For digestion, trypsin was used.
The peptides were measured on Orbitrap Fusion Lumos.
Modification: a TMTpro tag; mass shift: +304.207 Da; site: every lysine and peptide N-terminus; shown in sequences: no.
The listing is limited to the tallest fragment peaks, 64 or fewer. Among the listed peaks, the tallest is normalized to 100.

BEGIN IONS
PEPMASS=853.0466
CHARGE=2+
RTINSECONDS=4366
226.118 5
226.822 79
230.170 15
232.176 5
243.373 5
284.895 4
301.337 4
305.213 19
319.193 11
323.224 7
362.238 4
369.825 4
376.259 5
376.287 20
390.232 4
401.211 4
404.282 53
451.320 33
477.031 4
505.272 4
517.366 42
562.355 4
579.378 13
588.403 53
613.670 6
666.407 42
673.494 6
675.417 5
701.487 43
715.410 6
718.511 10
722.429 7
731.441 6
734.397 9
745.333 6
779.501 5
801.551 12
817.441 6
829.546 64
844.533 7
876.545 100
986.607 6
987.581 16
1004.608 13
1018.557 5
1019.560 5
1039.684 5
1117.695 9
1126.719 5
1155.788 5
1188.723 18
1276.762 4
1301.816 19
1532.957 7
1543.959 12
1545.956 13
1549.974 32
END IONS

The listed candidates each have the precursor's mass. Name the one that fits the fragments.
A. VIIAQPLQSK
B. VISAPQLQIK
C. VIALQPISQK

C (VIALQPISQK).

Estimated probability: 0.99
Peak identities: internal-QP (226.118), whole tag (305.213), a1 (376.287), b1 (404.282), y1 (451.320), b2 (517.366), y2-NH3 (562.355), y2 (579.378), b3 (588.403), y3 (666.407), a4 (673.494), b4 (701.487), y4 (779.501), a5 (801.551), b5 (829.546), precursor-NH3 2+ (844.533), y5 (876.545), y6-NH3 (987.581), y6 (1004.608), b7 (1039.684), y7 (1117.695), b8 (1126.719), y8 (1188.723), y9 (1301.816)